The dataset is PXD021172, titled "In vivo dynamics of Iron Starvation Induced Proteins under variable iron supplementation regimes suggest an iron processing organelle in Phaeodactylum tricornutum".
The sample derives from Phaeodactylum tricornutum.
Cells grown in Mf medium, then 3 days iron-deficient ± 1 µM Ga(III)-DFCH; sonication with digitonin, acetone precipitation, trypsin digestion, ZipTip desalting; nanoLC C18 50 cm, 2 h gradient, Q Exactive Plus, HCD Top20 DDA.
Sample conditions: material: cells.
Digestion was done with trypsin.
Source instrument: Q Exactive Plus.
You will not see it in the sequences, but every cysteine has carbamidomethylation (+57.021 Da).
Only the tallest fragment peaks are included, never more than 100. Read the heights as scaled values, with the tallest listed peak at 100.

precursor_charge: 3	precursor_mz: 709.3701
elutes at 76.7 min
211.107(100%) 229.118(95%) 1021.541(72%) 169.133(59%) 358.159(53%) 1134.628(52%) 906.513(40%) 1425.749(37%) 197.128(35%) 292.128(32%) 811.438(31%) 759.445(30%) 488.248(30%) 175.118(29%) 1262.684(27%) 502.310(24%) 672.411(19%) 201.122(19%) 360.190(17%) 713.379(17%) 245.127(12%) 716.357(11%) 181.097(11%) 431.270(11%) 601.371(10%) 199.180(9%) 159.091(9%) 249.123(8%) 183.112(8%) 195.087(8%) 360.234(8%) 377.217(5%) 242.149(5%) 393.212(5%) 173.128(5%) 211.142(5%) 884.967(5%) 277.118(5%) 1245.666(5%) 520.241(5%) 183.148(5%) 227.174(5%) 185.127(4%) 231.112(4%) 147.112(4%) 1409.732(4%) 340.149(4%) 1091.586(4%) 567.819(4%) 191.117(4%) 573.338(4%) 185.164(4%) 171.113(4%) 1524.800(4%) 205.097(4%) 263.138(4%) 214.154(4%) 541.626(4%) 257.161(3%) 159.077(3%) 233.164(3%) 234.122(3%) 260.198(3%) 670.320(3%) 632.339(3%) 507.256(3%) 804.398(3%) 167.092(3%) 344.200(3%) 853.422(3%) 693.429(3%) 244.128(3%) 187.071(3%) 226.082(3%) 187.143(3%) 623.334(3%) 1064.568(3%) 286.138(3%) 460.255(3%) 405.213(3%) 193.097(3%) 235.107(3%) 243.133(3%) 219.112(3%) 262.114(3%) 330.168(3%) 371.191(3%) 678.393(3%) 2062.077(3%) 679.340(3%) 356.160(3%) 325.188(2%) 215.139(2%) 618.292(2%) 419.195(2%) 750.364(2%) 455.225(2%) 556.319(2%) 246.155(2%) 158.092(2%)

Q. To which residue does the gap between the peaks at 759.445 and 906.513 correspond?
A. gap=147.068; residue=phenylalanine (F); residue mass=147.068

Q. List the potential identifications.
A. [Acetyl]-SVEFPVYQIDFSAVAAGKR (prob. 99%)

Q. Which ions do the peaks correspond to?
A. {"158.092": "y1-NH3", "159.077": "int. SA", "169.133": "int. PV-CO", "171.113": "int. AV", "175.118": "y1", "197.128": "int. PV", "201.122": "a2", "211.107": "b2-H2O", "214.154": "int. QI-CO", "229.118": "b2", "235.107": "int. FS", "242.149": "int. QI", "245.127": "int. FP", "249.123": "int. EF-CO", "257.161": "int. AGK", "263.138": "int. VY", "277.118": "int. EF", "292.128": "int. YQ", "330.168": "a3", "340.149": "b3-H2O", "358.159": "b3", "360.190": "int. PVY", "360.234": "y3", "405.213": "int. YQI", "431.270": "y4", "488.248": "int. PVYQ", "502.310": "y5", "507.256": "int. FPVY", "520.241": "int. YQID", "567.819": "y11++", "601.371": "y6", "623.334": "y12-NH3++", "672.411": "y7", "713.379": "y13++", "716.357": "int. PVYQID", "759.445": "y8", "811.438": "y15++", "884.967": "y16++", "906.513": "y9", "1021.541": "y10", "1134.628": "y11", "1245.666": "y12-NH3", "1262.684": "y12", "1425.749": "y13", "1524.800": "y14"}

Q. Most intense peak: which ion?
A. The ion observed at m/z 211.107 is b2-H2O. It represents the first 2 residues (SV), charge 1+ after loss of water.

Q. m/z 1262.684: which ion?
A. m/z 1262.684 represents y12, namely the last 12 residues (QIDFSAVAAGKR), charge 1+.